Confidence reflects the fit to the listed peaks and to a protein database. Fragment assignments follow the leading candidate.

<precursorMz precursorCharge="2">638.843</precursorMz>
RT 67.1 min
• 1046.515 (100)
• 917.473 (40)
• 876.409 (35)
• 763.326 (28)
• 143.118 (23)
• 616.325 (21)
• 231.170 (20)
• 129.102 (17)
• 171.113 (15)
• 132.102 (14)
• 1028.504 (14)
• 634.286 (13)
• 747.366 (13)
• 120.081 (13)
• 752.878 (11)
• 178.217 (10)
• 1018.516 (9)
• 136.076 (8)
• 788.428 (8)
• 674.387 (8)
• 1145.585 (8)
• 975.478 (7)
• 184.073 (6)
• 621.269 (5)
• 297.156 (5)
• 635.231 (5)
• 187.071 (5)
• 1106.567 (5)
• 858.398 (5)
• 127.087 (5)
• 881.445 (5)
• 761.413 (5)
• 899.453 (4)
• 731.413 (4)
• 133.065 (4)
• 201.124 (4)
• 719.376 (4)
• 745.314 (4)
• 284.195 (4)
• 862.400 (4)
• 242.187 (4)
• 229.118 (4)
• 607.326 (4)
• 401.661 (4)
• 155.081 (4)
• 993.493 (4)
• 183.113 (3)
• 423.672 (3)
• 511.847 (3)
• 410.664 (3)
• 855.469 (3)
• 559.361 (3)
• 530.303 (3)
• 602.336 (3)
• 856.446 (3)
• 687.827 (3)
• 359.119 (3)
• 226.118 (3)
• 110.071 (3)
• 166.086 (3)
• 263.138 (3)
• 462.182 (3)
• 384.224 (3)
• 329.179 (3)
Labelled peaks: {"132.102": "y1", "231.170": "y2", "993.493": "y9", "1106.567": "y10", "171.113": "b2", "284.195": "b3", "559.361": "b5", "674.387": "b6", "731.413": "b7", "788.428": "b8", "917.473": "b9", "1046.515": "b10", "1145.585": "b11", "975.478": "y9-H2O", "1028.504": "b10-H2O", "143.118": "a2", "1018.516": "a10", "187.071": "int GE", "201.124": "int EV-CO", "229.118": "int EV", "242.187": "int IK", "359.119": "int DGGE", "120.081": "immonium F"}
Top hit: AVIKFDGGEEVL (99%)
Modifications: none
Monoisotopic mass: 1275.6711 Da
Matched intensity: 53%
Cleavages seen: 9 of 11
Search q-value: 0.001
Species: Homo sapiens
Precursor neutral mass: 1275.671 Da
Order taken from the database: A1-V2, K4-F5

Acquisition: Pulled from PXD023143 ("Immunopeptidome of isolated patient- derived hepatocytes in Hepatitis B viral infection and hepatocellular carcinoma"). Sample: Homo sapiens. Sample conditions: extract: HLA-I bound peptides (immunoprecipitation). There was no protease digestion in this experiment. Fragment spectra were generated by HCD and measured on Orbitrap Fusion Lumos.